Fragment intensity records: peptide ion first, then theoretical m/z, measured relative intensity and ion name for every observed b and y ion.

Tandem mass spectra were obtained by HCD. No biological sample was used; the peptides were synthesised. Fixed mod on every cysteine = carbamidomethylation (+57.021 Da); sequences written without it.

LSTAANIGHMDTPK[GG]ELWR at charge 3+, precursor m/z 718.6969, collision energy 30
891.44   100 [y(14)(2+)]
1021.00   97 [y(17)(2+)]
977.48   84 [y(16)(2+)]
926.96   79 [y(15)(2+)]
942.52   61 [y(6)]
742.36   55 [y(11)(2+)]
471.76   51 [y(6)(2+)]
855.92   49 [y(13)(2+)]
201.12   44 [b(2)]
713.85   42 [y(10)(2+)]
1158.59   36 [y(8)]
1289.63   36 [y(9)]
798.90   32 [y(12)(2+)]
1043.56   32 [y(7)]
175.12   24 [y(1)]
603.32   22 [y(4)]
1483.71   22 [y(11)]
474.28   16 [y(3)]
1426.69   11 [y(10)]
361.20   10 [y(2)]
522.29   10 [y(7)(2+)]
845.46   10 [y(5)]
645.32   6 [y(9)(2+)]

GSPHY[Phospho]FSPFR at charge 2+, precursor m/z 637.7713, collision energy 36
517.22   100 [y(7)(2+)]
896.37   86 [y(6)]
565.74   85 [y(8)(2+)]
653.34   49 [y(5)]
1033.43   38 [y(7)]
175.12   26 [y(1)]
419.24   23 [y(3)]
506.27   16 [y(4)]
379.17   7 [b(4)]
1130.48   7 [y(8)]
622.20   5 [b(5)]
322.19   3 [y(2)]
145.06   2 [b(2)]
856.30   2 [b(7)]
769.27   1 [b(6)]

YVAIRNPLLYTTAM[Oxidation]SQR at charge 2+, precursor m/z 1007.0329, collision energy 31
175.12   100 [y(1)]
334.18   61 [b(3)]
603.36   61 [b(5)]
717.40   57 [b(6)]
263.14   41 [b(2)]
1040.63   40 [b(9)]
1296.66   34 [y(11)]
390.21   25 [y(3)]
1203.69   23 [b(10)]
927.54   19 [b(8)]
1410.70   17 [y(12)]
303.18   16 [y(2)]
973.44   16 [y(8)]
810.38   14 [y(7)]
1304.74   14 [b(11)]
447.26   10 [b(4)]
1476.82   10 [b(13)]

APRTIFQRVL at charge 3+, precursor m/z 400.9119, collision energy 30
565.35   100 [y(9)(2+)]
515.33   69 [y(4)]
662.40   51 [y(5)]
539.33   39 [b(5)]
426.25   22 [b(4)]
387.27   16 [y(3)]
485.78   14 [b(8)(2+)]
516.82   14 [y(8)(2+)]
331.70   5 [y(5)(2+)]
132.10   4 [y(1)]
325.20   4 [b(3)]
686.40   4 [b(6)]
876.53   3 [y(7)]
213.63   2 [b(4)(2+)]
231.17   2 [y(2)]
535.32   2 [b(9)(2+)]
169.10   1 [b(2)]
775.48   1 [y(6)]